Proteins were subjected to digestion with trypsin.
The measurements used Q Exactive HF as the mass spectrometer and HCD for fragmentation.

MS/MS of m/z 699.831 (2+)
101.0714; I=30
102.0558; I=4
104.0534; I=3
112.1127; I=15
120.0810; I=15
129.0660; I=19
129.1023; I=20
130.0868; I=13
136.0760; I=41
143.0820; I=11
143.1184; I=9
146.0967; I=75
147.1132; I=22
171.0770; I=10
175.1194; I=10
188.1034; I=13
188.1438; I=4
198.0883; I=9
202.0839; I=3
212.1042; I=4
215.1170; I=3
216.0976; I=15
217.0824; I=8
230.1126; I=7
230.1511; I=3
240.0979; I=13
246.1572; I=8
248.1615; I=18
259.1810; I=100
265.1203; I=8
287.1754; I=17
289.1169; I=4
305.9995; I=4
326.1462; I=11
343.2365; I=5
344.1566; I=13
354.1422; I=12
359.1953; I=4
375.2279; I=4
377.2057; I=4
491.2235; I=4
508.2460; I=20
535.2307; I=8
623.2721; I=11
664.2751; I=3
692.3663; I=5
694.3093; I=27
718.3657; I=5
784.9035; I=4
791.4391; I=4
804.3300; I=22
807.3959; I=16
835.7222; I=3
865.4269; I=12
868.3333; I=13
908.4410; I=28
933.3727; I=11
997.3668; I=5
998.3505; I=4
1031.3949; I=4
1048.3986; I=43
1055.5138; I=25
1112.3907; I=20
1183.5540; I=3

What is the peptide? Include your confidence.
- NTQFTIADMETK [very strong]

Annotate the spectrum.
immonium Q at 101.07, immonium E at 102.06, immonium M at 104.05, immonium F at 120.08, y1-H2O+ at 129.10, y1-NH3+ at 130.09, y1+ at 147.11, a2+ at 188.10, b2-H2O+ at 198.09, b2+ at 216.10, y2-H2O+ at 230.15, y2+ at 248.16, b3-H2O+ at 326.15, b3+ at 344.16, y3-H2O+ at 359.20, y3+ at 377.21, b4+ at 491.22, y4+ at 508.25, y5+ at 623.27, y6+ at 694.31, y7+ at 807.40, y8+ at 908.44, y9+ at 1055.51, y10+ at 1183.55

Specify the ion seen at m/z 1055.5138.
The peak at m/z 1055.5138 is the ion y9+, which here means the last 9 residues (FTIADMETK), charge 1+.

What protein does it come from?
Acyl-CoA dehydrogenase, short-chain specific (acdB, Q188I5), residues 278 to 289.